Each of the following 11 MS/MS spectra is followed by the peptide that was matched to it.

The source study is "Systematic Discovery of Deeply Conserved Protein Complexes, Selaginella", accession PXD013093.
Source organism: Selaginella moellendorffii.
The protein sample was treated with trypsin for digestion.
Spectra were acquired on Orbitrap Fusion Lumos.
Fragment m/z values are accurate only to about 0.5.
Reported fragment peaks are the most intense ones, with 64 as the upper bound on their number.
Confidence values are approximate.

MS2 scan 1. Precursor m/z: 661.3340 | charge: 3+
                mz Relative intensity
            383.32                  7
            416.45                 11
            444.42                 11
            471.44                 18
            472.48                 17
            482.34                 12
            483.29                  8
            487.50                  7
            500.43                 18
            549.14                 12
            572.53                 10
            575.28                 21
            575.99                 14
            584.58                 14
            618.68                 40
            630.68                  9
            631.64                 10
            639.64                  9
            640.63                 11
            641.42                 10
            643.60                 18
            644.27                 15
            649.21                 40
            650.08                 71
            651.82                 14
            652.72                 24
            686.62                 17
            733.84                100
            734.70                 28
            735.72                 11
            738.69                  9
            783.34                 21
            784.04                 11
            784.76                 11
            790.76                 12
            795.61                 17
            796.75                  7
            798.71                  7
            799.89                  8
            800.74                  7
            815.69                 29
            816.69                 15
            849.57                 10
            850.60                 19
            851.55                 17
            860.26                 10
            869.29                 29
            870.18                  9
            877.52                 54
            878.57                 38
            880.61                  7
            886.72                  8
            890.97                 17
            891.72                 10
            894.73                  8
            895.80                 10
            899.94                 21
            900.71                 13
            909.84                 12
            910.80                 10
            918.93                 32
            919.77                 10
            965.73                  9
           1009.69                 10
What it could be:
* AIDAAHTEAESAENGVGLVK - 0.98
Interpreted peaks: y4 (416.45), y6 (572.53), y9 (886.72), y10++ (487.50), y13++ (651.82), b9 (880.61), b12++ (584.58), b13++ (649.21), b16++ (784.04), b19++ (918.93)

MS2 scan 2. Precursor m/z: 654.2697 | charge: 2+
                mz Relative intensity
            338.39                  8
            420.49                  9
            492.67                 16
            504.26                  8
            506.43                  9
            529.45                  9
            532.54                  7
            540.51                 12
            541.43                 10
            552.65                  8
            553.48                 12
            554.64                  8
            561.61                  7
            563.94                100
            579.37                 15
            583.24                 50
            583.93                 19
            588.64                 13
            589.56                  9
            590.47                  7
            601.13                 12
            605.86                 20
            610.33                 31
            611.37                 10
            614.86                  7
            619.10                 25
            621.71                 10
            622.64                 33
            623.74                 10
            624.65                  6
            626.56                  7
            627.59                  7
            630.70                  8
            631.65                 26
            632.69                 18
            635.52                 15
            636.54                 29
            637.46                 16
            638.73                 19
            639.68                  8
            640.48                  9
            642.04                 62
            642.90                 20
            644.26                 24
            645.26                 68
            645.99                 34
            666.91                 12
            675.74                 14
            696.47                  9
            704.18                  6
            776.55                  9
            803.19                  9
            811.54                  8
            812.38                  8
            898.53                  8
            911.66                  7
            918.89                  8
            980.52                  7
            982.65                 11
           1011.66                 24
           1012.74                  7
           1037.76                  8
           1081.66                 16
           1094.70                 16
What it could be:
* AAAGGGM[Oxidation]GGHDLDY - 0.99
Interpreted peaks: y7 (776.55), y9 (980.52), y10 (1037.76), y11 (1094.70), y12++ (583.24), y13++ (619.10), b7 (532.54), b11 (898.53), b12 (1011.66), b13++ (563.94), precursor-H2O++ (645.26), b12 isotope (1012.74)

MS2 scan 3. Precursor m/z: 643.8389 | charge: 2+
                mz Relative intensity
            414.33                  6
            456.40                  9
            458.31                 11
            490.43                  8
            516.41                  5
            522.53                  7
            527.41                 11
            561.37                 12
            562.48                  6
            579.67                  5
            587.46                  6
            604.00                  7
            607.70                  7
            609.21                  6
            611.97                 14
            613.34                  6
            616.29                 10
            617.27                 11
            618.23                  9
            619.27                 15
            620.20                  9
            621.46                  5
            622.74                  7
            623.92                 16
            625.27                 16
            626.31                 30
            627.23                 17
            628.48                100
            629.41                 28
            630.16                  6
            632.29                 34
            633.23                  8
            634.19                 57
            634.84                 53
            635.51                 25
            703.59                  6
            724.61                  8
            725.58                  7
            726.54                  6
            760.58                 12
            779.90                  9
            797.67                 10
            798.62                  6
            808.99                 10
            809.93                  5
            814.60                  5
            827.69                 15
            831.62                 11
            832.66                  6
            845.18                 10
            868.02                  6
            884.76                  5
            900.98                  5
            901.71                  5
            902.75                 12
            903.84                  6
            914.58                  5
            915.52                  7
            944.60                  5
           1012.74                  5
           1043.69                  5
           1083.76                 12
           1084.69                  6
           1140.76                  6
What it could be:
* AAELAAQAASQAGK - 0.99
Interpreted peaks: y5 (490.43), y6 (561.37), y7 (632.29), y8 (760.58), y9 (831.62), y10 (902.75), b5 (456.40), b6 (527.41), b9 (797.67), b11 (1012.74), b12 (1083.76), b13 (1140.76), y9-NH3 (814.60), precursor-H2O++ (634.84), y6 isotope (562.48), y7 isotope (633.23), b9 isotope (798.62), y9 isotope (832.66), y10 isotope (903.84), b12 isotope (1084.69)

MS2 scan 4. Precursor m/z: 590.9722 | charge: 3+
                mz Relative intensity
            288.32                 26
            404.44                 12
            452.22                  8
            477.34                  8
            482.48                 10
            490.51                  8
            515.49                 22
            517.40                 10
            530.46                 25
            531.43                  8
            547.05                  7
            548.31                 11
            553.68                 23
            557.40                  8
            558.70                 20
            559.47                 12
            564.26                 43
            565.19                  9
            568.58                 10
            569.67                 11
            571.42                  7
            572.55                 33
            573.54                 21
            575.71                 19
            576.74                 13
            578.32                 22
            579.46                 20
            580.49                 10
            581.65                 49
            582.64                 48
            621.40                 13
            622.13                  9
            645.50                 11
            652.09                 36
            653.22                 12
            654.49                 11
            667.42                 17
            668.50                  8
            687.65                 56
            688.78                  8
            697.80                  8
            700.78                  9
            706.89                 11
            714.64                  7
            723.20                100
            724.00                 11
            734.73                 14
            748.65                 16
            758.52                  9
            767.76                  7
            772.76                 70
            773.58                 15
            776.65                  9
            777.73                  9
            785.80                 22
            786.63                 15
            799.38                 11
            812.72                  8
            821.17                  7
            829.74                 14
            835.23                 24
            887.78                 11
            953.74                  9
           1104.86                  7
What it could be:
* LNVAAWHNVVHPEER - 0.99
Interpreted peaks: y4 (530.46), y5 (667.42), y8++ (490.51), y9++ (558.70), y10++ (652.09), y11++ (687.65), y12++ (723.20), y13++ (772.76), y13+++ (515.49), y14++ (829.74), b11++ (621.40), b13++ (734.73), b14++ (799.38), b5-NH3 (452.22), y4 isotope (531.43), y5 isotope (668.50)

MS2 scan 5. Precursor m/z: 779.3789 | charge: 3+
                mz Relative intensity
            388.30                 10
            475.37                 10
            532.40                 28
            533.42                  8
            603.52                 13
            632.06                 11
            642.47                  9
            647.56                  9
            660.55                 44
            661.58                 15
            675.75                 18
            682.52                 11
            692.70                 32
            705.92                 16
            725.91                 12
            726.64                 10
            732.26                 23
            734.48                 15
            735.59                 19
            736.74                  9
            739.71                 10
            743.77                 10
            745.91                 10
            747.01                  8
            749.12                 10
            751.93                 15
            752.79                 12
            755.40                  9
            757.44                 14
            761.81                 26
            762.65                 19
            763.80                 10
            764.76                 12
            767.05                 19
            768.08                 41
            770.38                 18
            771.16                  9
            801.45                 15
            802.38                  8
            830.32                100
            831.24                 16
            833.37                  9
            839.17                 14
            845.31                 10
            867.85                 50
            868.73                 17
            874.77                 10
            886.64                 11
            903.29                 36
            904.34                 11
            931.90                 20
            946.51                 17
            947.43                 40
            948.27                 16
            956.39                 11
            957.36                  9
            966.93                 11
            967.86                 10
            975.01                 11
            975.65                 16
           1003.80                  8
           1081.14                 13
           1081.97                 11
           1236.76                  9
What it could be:
* [Acetyl]-AASASHEFDYDLITIGAGSGGVR - 0.99
Interpreted peaks: y4 (388.30), y5 (475.37), y6 (532.40), y7 (603.52), y8 (660.55), b15++ (839.17), b16++ (867.85), b17++ (903.29), b19++ (975.01), b20++ (1003.80), y9-H2O (755.40), y6 isotope (533.42), y8 isotope (661.58)

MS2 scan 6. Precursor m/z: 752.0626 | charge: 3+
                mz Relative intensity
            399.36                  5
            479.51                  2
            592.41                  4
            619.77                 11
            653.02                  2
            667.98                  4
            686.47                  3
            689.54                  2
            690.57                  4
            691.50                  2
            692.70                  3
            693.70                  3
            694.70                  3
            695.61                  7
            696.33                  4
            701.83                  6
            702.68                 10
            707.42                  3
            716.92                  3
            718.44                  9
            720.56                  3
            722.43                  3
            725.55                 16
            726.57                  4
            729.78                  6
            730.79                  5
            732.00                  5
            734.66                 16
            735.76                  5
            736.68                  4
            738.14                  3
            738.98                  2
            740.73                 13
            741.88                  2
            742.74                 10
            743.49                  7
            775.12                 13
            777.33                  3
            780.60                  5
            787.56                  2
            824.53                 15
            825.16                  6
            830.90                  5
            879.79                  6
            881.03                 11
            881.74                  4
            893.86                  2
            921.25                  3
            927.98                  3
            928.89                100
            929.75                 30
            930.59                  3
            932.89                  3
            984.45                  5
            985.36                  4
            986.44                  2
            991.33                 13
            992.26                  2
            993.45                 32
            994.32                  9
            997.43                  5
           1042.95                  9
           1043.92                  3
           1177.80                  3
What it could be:
* GLVEPVSDTHINLVNADYVAK - 0.90
Interpreted peaks: y17++ (928.89), y17+++ (619.77), y18++ (993.45), y19++ (1042.95)

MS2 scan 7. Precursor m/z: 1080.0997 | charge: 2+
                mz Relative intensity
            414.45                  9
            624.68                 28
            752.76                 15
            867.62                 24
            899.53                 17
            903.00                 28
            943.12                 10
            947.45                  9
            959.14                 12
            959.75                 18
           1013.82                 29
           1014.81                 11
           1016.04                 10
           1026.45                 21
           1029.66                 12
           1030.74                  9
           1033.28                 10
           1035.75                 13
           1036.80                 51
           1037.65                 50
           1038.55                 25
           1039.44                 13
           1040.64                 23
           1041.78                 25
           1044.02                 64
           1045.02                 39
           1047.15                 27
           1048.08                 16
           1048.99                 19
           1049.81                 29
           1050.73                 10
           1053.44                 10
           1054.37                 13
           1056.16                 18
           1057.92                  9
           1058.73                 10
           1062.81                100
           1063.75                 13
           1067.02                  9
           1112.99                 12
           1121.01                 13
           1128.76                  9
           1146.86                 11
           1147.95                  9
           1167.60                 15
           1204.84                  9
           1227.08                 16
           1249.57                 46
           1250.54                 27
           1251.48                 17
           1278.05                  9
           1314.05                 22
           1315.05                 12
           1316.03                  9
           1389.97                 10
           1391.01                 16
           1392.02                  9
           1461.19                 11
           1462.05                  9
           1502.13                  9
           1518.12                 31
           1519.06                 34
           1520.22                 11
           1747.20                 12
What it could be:
* ELLASQGFSNVNFKPLPAVK - 0.99
Interpreted peaks: y4 (414.45), y6 (624.68), y7 (752.76), y8 (899.53), y9 (1013.82), y10 (1112.99), y11 (1227.08), y12 (1314.05), y13 (1461.19), y14 (1518.12), y18++ (959.14), b11 (1146.86), b10-H2O (1029.66), b11-H2O (1128.76), b13-H2O (1389.97), b13-NH3 (1391.01), y9 isotope (1014.81), b10-H2O isotope (1030.74), b11 isotope (1147.95), y12 isotope (1315.05), b13-NH3 isotope (1392.02), y13 isotope (1462.05)

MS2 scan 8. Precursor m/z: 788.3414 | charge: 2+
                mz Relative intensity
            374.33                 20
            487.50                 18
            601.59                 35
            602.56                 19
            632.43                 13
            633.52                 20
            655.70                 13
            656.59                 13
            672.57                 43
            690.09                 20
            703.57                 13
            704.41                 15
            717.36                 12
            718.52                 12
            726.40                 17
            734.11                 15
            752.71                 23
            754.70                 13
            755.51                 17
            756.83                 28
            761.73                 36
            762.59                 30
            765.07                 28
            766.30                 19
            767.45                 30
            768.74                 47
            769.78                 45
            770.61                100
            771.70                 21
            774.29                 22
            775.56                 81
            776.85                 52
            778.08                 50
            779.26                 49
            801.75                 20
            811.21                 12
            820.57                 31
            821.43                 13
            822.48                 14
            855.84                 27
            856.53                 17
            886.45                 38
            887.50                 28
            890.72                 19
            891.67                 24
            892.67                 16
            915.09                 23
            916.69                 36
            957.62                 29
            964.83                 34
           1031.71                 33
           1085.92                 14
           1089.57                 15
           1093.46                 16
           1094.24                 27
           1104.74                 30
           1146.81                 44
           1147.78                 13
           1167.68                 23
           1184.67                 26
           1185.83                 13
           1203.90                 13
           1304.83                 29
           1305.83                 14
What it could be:
* EGNEDDDEANLQVK - 0.99
Interpreted peaks: y3 (374.33), y4 (487.50), y5 (601.59), y6 (672.57), y7 (801.75), y8 (916.69), y9 (1031.71), y10 (1146.81), b7 (775.56), b10 (1089.57), b8-H2O (886.45), b11-H2O (1184.67), a6 (632.43), y10 isotope (1147.78), b11-H2O isotope (1185.83)

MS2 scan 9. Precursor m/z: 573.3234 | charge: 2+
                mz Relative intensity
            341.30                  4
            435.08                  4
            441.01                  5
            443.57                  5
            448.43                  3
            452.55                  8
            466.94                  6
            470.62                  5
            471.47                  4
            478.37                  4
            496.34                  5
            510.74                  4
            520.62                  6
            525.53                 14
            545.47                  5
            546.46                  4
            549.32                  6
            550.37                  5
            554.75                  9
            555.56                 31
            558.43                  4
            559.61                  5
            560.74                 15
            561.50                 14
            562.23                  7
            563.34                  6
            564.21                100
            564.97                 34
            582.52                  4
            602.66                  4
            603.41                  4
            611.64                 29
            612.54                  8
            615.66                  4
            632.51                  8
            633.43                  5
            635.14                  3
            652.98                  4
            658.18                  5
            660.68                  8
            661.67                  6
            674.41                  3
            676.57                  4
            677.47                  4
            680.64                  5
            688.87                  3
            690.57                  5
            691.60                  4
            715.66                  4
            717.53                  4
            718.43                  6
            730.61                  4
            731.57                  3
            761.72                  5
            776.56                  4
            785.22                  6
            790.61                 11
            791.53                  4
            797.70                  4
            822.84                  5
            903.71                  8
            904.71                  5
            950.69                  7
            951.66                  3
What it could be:
* EIIGTALSDVK - 0.95
Interpreted peaks: y4 (448.43), y5 (561.50), y6 (632.51), y8 (790.61), y9 (903.71), b7-H2O (680.64), precursor-H2O++ (564.21), y8 isotope (791.53), y9 isotope (904.71)

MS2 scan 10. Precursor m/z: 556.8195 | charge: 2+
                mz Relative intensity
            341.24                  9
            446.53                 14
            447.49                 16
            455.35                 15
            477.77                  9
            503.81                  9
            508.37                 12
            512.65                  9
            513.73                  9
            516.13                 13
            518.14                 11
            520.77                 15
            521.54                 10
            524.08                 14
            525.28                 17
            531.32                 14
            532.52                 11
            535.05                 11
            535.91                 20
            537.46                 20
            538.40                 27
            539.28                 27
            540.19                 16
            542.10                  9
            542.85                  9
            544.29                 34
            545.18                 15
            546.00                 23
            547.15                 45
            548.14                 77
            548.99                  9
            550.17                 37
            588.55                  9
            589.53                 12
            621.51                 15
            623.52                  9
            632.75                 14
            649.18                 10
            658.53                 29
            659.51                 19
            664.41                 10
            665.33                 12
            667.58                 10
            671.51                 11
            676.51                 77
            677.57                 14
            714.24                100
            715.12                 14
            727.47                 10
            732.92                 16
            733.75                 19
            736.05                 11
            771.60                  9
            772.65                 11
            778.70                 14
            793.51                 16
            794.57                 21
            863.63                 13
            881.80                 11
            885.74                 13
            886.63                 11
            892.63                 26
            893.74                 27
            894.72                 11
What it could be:
* INNIVLDPSK - 0.90
Interpreted peaks: y6 (658.53), y7 (771.60), b4 (455.35), precursor-H2O++ (548.14)

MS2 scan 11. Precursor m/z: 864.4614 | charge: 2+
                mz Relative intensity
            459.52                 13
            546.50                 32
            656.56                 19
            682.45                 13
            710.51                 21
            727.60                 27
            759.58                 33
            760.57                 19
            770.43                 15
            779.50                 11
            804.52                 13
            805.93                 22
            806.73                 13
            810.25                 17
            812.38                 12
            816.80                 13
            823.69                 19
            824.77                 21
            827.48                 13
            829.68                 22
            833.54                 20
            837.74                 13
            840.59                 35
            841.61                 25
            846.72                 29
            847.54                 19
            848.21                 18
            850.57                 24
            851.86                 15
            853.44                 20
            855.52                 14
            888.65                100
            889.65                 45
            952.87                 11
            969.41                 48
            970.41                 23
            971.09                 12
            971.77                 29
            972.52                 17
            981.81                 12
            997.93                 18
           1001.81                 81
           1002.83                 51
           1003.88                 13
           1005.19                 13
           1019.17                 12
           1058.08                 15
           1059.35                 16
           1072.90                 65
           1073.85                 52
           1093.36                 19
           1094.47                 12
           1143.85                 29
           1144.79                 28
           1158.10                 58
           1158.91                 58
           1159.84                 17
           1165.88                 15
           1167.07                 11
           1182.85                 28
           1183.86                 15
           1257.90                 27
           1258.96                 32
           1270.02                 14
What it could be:
* IDELNAAIENVSAQLK - 0.99
Interpreted peaks: y4 (459.52), y5 (546.50), y7 (759.58), y8 (888.65), y9 (1001.81), y10 (1072.90), y11 (1143.85), y12 (1257.90), b6 (656.56), b7 (727.60), b8 (840.59), b11 (1182.85), b12 (1270.02), b7-NH3 (710.51), b8-NH3 (823.69), precursor-H2O++ (855.52), y7 isotope (760.57), y8 isotope (889.65), y9 isotope (1002.83), y10 isotope (1073.85), b11 isotope (1183.86)